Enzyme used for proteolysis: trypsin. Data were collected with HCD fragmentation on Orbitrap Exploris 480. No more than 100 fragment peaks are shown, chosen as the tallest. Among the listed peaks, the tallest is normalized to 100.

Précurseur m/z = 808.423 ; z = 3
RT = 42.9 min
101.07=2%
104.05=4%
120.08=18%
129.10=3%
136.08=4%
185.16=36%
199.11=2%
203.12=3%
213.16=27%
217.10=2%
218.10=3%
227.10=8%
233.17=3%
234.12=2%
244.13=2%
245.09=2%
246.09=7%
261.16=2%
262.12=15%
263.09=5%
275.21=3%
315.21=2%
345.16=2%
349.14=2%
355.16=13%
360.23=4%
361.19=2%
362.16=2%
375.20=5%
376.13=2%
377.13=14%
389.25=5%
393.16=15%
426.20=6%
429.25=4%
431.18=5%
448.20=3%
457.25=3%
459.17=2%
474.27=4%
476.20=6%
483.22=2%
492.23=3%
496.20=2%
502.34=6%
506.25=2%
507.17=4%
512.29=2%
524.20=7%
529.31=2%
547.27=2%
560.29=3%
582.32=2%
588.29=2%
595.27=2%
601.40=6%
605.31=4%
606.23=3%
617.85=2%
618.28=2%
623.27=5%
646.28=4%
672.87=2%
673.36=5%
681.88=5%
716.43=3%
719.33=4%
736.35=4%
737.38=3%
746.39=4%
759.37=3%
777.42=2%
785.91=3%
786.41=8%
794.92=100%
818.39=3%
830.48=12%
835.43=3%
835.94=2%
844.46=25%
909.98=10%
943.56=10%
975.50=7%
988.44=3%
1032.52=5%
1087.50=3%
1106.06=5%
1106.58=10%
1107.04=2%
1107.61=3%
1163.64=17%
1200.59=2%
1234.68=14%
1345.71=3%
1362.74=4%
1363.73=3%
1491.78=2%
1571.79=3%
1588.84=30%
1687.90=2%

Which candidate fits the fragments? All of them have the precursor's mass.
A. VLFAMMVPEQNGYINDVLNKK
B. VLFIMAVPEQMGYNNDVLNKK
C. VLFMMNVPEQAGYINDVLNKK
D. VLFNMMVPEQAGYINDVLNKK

D; VLFNMMVPEQAGYINDVLNKK. The number of matched b and y ions is 13 for A, 10 for B, 25 for C and 29 for D.

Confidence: confident
Fragment matches: 794.92 is y14++ | 185.16 is a2 | 1588.84 is y14 | 213.16 is b2 | 844.46 is y15++ | 120.08 is immonium F | 1163.64 is y10 | 262.12 is int FN | 393.16 is int FNM | 377.13 is int NMM | 1234.68 is y11 | 355.16 is int PEQ | 830.48 is y7 | 909.98 is y16++ | 943.56 is y8 | 786.41 is y14-NH3++ | 227.10 is int PE | 246.09 is int NM | 975.50 is y17++ | 524.20 is int FNMM | 426.20 is int PEQA | 476.20 is int NMMV | 601.40 is y5 | 502.34 is y4 | 1032.52 is y18++ | 681.88 is y12++ | 389.25 is y3 | 1106.06 is y19++ | 263.09 is int MM | 673.36 is y12-NH3++ | 375.20 is int LFN | 1362.74 is y12 | 605.31 is b5 | 360.23 is b3 | 104.05 is immonium M | 474.27 is b4 | 646.28 is int PEQAGY | 736.35 is b6 | 746.39 is y13++ | 719.33 is b6-NH3 | 136.08 is immonium Y | 716.43 is y6 | 835.43 is b7 | 233.17 is int LF-CO | 1345.71 is y12-NH3 | 785.91 is y14-H2O++ | 818.39 is b7-NH3 | 129.10 is y1-H2O | 218.10 is int NM-CO | 457.25 is b4-NH3 | 275.21 is y2 | 588.29 is b5-NH3 | 1491.78 is y13 | 835.94 is y15-NH3++ | 199.11 is int PE-CO | 617.85 is y11++ | 234.12 is int FN-CO | 362.16 is int MMV | 1687.90 is y15 | 261.16 is int LF | 506.25 is int LFNM | 672.87 is y12-H2O++ | 483.22 is int PEQAG | 582.32 is y10++ | 101.07 is immonium Q